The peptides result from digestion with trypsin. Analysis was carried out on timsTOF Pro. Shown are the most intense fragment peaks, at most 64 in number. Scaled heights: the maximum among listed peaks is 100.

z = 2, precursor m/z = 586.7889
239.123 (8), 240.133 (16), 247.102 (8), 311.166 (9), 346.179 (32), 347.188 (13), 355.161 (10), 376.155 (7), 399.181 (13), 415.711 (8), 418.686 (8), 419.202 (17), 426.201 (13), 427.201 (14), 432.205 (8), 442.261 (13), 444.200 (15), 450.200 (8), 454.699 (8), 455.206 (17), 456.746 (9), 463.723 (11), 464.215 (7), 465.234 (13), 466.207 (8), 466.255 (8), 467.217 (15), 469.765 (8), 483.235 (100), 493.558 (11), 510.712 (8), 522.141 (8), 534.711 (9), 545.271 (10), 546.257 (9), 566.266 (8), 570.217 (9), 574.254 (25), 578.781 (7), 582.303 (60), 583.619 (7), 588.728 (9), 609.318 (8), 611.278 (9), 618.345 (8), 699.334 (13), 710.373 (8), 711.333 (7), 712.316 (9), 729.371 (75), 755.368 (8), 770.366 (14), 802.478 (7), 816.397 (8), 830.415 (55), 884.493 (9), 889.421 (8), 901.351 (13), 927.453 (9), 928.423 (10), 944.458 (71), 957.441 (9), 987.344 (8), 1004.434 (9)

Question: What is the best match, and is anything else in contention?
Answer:
- DINTFVHGNR	high, 99%

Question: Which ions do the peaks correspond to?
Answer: 346.18 = y3, 415.71 = y7^2, 444.20 = b4, 463.72 = y8-H2O^2, 464.22 = y8-NH3^2, 466.21 = y4-NH3, 483.24 = y4, 582.30 = y5, 729.37 = y6, 830.42 = y7, 944.46 = y8